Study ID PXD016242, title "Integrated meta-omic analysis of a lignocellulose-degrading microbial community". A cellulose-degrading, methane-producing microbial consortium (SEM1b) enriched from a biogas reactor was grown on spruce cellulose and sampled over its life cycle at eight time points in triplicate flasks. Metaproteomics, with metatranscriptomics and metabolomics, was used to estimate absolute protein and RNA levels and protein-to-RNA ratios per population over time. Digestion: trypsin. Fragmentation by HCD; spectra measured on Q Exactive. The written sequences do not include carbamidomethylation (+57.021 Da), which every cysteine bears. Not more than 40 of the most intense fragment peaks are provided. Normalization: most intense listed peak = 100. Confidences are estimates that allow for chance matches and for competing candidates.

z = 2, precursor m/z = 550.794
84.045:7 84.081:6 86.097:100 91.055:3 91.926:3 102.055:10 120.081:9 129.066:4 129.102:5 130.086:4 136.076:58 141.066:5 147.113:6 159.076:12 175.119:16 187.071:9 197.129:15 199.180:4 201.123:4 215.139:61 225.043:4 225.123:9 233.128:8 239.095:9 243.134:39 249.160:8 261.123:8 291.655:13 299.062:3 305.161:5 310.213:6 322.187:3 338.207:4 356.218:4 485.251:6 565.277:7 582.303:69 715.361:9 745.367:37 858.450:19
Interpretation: ELIYPYFR 99%
PTMs: none
Monoisotopic mass: 1099.5702 Da
Share of listed intensity explained: 81%
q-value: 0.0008
Precursor neutral mass: 1099.573 Da
Residues the ladder does not order: E1-L2
Fragment annotation: 86.097 (Imm-L/I); 582.303 (y4); 215.139 (a2); 136.076 (Imm-Y); 243.134 (b2); 745.367 (y5); 858.450 (y6); 175.119 (y1); 291.655 (y4(2+)); 102.055 (a1); 225.123 (b2-18); 120.081 (Imm-F); 233.128 (internal-YP-28); 261.123 (internal-YP); 84.045 (Imm-E-18); 565.277 (y4-17); 485.251 (y3); 305.161 (y2-17); 338.207 (b3-18); 356.218 (b3); 322.187 (y2)